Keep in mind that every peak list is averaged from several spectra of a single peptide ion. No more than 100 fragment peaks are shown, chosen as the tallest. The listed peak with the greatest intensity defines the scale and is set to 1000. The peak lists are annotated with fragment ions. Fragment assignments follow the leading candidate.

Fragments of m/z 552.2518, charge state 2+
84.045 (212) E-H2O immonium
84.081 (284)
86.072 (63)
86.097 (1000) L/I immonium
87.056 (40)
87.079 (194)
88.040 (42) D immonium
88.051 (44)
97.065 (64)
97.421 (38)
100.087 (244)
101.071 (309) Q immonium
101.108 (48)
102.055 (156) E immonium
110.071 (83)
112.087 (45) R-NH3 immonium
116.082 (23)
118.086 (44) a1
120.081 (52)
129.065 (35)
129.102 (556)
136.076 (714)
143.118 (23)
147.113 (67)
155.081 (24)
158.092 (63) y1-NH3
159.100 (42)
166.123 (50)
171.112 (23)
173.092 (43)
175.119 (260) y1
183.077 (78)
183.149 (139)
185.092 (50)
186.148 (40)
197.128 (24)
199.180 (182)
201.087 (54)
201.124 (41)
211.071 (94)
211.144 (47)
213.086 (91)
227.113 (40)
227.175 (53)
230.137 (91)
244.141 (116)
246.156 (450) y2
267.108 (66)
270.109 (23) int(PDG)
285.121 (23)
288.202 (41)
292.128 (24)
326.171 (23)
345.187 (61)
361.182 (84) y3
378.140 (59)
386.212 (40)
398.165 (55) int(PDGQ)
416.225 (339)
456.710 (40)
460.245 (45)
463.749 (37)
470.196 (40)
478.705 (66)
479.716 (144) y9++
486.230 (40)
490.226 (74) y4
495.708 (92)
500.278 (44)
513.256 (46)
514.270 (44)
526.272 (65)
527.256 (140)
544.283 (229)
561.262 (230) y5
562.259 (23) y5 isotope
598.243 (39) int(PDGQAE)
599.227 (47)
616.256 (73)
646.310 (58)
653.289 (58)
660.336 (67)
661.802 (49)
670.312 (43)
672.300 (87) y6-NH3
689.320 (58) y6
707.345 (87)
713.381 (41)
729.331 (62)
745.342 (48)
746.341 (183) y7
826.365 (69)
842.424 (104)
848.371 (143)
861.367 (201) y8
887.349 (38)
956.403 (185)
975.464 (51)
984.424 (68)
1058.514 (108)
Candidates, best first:
* I(+31.99)PDGQAEDAR [0.99]
PTMs: dioxidation on I1
Intensity explained: 35%
Organism: Escherichia coli
Residues the ladder does not order: none

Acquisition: Source organism: Escherichia coli. The spectra were recorded with HCD fragmentation.